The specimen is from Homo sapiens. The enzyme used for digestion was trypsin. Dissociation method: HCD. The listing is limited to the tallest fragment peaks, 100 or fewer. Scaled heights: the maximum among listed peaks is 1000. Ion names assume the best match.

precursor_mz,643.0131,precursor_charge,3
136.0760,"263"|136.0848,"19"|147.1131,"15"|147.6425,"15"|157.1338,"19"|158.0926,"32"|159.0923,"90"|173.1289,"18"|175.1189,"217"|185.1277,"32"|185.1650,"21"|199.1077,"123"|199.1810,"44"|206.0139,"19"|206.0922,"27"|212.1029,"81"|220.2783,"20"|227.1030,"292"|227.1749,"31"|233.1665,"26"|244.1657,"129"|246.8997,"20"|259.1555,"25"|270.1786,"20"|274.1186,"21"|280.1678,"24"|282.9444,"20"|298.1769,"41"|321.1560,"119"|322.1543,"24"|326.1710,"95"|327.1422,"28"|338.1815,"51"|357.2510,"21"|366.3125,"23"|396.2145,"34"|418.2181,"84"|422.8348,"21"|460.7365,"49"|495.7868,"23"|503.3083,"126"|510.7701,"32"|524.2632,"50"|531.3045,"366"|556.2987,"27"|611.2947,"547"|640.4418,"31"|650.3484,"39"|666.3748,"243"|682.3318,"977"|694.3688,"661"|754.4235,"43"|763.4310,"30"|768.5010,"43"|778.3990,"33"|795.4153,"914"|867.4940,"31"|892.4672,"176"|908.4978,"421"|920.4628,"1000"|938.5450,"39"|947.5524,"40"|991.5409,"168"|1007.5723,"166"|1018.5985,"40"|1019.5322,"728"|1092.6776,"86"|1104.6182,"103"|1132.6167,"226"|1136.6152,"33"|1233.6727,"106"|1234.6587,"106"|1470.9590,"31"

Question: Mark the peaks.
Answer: Imm-Y 136.08, int. LA-28 157.13, y1-17 158.09, Imm-W 159.09, y1 175.12, int. LA 185.13, int. PE-28 199.11, int. IL-28 199.18, int. PE 227.10, int. IL 227.17, int. SW 274.12, y2-17 321.16, int. PEV 326.17, y2 338.18, b6^2 396.21, b3 418.22, b7^2 460.74, a4 503.31, y3 524.26, b4 531.30, y4 611.29, a5 666.37, y5 682.33, b5 694.37, y6 795.42, a7 892.47, y7 908.50, b7 920.46, a8 991.54, y8 1007.57, b8 1019.53, a9 1104.62, b9 1132.62, y9 1136.62, y10 1233.67

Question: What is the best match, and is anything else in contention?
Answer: RFNLYPEVILASWYR
Posterior probability: 99%

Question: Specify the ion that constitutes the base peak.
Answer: The peak at m/z 920.4628 is the ion b7, which here means the first 7 residues (RFNLYPE), charge 1+.

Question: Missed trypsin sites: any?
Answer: Cleavage was missed after R1, for a total of 1.

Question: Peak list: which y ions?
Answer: y1, y2, y3, y4, y5, y6, y7, y8, y9 and y10.